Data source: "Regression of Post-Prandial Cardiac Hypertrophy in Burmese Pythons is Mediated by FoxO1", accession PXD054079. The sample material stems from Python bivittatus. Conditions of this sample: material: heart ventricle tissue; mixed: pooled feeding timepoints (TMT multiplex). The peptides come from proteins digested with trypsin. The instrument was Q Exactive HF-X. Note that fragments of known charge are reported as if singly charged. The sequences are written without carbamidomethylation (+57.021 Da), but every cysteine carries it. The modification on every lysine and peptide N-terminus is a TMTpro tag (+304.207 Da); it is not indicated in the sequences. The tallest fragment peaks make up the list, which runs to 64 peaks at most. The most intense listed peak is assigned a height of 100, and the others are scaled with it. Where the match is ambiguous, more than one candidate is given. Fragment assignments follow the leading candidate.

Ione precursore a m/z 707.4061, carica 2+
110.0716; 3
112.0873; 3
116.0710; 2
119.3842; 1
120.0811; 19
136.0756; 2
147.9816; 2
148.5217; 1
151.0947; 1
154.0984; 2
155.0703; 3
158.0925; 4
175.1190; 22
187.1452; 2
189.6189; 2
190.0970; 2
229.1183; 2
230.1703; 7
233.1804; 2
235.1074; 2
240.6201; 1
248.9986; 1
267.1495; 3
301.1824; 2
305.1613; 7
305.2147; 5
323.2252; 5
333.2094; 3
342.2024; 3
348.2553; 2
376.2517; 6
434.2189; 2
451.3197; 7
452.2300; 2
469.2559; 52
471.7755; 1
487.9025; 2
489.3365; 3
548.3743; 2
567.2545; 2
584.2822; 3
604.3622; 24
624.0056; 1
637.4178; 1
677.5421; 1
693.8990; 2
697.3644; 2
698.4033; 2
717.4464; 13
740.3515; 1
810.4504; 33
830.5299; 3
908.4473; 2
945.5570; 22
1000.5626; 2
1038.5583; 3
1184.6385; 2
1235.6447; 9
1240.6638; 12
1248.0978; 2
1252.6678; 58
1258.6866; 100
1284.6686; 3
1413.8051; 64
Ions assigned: y1 at 175.1190 | y3 at 469.2559 | y4 at 584.2822 | y5 at 697.3644 | y6 at 810.4504 | y8 at 1038.5583 | b1 at 376.2517 | b2 at 489.3365 | b3 at 604.3622 | b4 at 717.4464 | b5 at 830.5299 | b6 at 945.5570 | y1-NH3 at 158.0925 | y2-NH3 at 305.1613 | y3-NH3 at 452.2300 | y4-NH3 at 567.2545 | y7-NH3 at 908.4473 | a1 at 348.2553 | precursor-H2O 2+ at 698.4033 | precursor at 1413.8051 | int LD at 229.1183 | int LDI at 342.2024 | imm R-NH3 at 112.0873 | imm F at 120.0811 | tag ion at 305.2147
Likeliest peptide: ALDIIDFFR [99%]
Monoisotopic mass: 1412.7988 Da
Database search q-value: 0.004
Protein: Autophagy-related protein 9 (LOC103054704, A0A9F5J4R6)
Protein's organism: Python bivittatus
Precursor neutral mass: 1412.798 Da